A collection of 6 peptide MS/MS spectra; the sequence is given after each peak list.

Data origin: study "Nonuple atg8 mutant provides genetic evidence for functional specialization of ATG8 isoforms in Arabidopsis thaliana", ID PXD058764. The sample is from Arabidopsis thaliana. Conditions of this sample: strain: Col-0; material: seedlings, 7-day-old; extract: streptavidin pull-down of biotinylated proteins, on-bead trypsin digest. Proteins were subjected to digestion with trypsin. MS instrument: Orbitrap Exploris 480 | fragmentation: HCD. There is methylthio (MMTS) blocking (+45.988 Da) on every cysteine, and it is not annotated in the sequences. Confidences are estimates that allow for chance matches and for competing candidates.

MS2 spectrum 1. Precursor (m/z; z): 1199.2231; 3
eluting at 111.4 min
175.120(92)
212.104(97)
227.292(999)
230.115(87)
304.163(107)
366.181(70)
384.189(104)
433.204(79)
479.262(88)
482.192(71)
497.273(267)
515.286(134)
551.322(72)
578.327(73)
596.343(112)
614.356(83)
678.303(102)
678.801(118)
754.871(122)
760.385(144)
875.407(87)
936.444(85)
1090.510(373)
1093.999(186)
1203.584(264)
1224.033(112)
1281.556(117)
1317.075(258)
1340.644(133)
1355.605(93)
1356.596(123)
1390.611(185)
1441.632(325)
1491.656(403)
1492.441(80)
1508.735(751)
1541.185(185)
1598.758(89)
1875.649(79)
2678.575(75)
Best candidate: ATGATLVTTFADMEGEETFDPAHLGSADEVVEER - 0.99
PTMs: none
Share of listed intensity explained: 65%
Measured neutral mass: 3594.647 Da
Assignments:
| m/z | ion |
|---|---|
| 175.120 | y1 |
| 304.163 | y2 |
| 433.204 | y3 |
| 760.385 | y6 |
| 875.407 | y7 |
| 1090.510 | y10 |
| 1203.584 | y11 |
| 1340.644 | y12 |
| 1508.735 | y14 |
| 754.871 | y14++ |
| 936.444 | y17++ |
| 1093.999 | y20++ |
| 1224.033 | y22++ |
| 1281.556 | y23++ |
| 1317.075 | y24++ |
| 1390.611 | y25++ |
| 1491.656 | y27++ |
| 1541.185 | y28++ |
| 230.115 | b3 |
| 515.286 | b6 |
| 614.356 | b7 |
| 212.104 | b3-H2O |
| 384.189 | b5-H2O |
| 497.273 | b6-H2O |
| 596.343 | b7-H2O |

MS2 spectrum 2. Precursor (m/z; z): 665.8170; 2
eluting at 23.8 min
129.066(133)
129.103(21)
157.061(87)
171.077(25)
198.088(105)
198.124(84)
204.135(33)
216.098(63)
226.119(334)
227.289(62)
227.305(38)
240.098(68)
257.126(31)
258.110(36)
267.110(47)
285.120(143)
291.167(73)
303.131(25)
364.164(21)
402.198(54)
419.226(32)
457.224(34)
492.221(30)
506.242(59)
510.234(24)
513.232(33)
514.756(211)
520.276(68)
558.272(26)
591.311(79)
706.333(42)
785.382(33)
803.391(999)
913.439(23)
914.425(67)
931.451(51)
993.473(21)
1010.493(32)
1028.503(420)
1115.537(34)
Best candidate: GASSPQPDATQSGK - 0.99
PTMs: none
Share of listed intensity explained: 88%
Measured neutral mass: 1329.619 Da
Assignments:
| m/z | ion |
|---|---|
| 204.135 | y2 |
| 291.167 | y3 |
| 419.226 | y4 |
| 520.276 | y5 |
| 591.311 | y6 |
| 706.333 | y7 |
| 803.391 | y8 |
| 402.198 | y8++ |
| 931.451 | y9 |
| 1028.503 | y10 |
| 514.756 | y10++ |
| 1115.537 | y11 |
| 558.272 | y11++ |
| 129.066 | b2 |
| 216.098 | b3 |
| 303.131 | b4 |
| 129.103 | y1-H2O |
| 785.382 | y8-H2O |
| 913.439 | y9-H2O |
| 914.425 | y9-NH3 |
| 457.224 | y9-H2O++ |
| 1010.493 | y10-H2O |
| 506.242 | y10-NH3++ |
| 198.088 | b3-H2O |
| 285.120 | b4-H2O |
| 510.234 | b6-H2O |
| 198.124 | int(PQ-CO) |
| 226.119 | int(PQ) |
| 513.232 | int(PDATQ) |

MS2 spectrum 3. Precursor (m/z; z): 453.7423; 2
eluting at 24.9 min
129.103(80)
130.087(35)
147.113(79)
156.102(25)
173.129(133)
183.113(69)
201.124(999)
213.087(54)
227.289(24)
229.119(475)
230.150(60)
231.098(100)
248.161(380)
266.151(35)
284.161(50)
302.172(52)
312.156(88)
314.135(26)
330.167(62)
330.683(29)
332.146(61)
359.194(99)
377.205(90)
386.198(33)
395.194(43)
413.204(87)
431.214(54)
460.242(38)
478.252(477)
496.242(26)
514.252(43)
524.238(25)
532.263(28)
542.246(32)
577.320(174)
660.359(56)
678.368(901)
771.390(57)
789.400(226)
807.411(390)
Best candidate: VETVTETK - 0.99
PTMs: none
Share of listed intensity explained: 88%
Measured neutral mass: 905.470 Da
Assignments:
| m/z | ion |
|---|---|
| 147.113 | y1 |
| 248.161 | y2 |
| 377.205 | y3 |
| 478.252 | y4 |
| 577.320 | y5 |
| 678.368 | y6 |
| 807.411 | y7 |
| 229.119 | b2 |
| 330.167 | b3 |
| 129.103 | y1-H2O |
| 130.087 | y1-NH3 |
| 230.150 | y2-H2O |
| 359.194 | y3-H2O |
| 460.242 | y4-H2O |
| 660.359 | y6-H2O |
| 330.683 | y6-H2O++ |
| 789.400 | y7-H2O |
| 312.156 | b3-H2O |
| 201.124 | a2 |
| 302.172 | a3 |
| 213.087 | int(ET-H2O) |
| 231.098 | int(ET) |
| 314.135 | int(TET-H2O) |
| 332.146 | int(TET) |
| 431.214 | int(ETVT) |

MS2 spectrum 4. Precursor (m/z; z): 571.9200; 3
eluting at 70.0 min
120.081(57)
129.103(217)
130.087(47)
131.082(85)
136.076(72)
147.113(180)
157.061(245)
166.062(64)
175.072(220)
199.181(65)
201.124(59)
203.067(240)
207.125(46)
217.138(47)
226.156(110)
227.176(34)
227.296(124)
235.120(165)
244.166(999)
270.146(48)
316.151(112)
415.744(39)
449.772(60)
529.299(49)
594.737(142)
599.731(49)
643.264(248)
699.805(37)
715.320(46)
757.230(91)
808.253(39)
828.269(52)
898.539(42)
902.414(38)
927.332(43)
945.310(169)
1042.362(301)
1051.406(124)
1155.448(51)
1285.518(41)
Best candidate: SDILPHCEEDAVDPK - 0.99
PTMs: only the fixed ones
Share of listed intensity explained: 65%
Measured neutral mass: 1712.738 Da
Assignments:
| m/z | ion |
|---|---|
| 147.113 | y1 |
| 244.166 | y2 |
| 529.299 | y5 |
| 902.414 | y8 |
| 1051.406 | y9 |
| 594.737 | y10++ |
| 1285.518 | y11 |
| 643.264 | y11++ |
| 699.805 | y12++ |
| 203.067 | b2 |
| 316.151 | b3 |
| 129.103 | y1-H2O |
| 130.087 | y1-NH3 |
| 226.156 | y2-H2O |
| 175.072 | a2 |
| 199.181 | int(IL-CO) |
| 207.125 | int(PH-CO) |
| 227.176 | int(IL) |
| 235.120 | int(PH) |
| 757.230 | int(PHCEED) |

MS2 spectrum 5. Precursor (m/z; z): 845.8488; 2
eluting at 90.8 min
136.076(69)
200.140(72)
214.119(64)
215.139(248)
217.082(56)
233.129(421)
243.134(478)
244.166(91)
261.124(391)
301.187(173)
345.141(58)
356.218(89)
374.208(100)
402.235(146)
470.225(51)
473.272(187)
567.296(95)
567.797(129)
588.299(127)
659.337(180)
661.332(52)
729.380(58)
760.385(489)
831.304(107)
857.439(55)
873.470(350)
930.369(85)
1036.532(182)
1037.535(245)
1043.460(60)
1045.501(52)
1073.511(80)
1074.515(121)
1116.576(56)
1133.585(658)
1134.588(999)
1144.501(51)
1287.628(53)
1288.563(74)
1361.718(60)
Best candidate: ESDAGSTLVTMCESSK - 0.90
PTMs: only the fixed ones
Share of listed intensity explained: 6%
Measured neutral mass: 1689.683 Da
Assignments:
| m/z | ion |
|---|---|
| 831.304 | y7 |
| 930.369 | y8 |
| 1043.460 | y9 |
| 1144.501 | y10 |
| 1288.563 | y12 |
| 217.082 | b2 |

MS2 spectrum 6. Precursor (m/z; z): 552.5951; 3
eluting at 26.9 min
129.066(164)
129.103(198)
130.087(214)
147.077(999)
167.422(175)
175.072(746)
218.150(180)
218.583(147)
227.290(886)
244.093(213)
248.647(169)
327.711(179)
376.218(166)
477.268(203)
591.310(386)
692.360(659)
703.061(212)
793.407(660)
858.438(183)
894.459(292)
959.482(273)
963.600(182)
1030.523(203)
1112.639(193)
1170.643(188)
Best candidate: SSGGETAATTTTNTASAK - 0.90
PTMs: none
Share of listed intensity explained: 61%
Measured neutral mass: 1654.763 Da
Assignments:
| m/z | ion |
|---|---|
| 218.150 | y2 |
| 376.218 | y4 |
| 477.268 | y5 |
| 591.310 | y6 |
| 692.360 | y7 |
| 793.407 | y8 |
| 894.459 | y9 |
| 175.072 | b2 |
| 129.103 | y1-H2O |
| 130.087 | y1-NH3 |
| 147.077 | a2 |
| 244.093 | int(GGE) |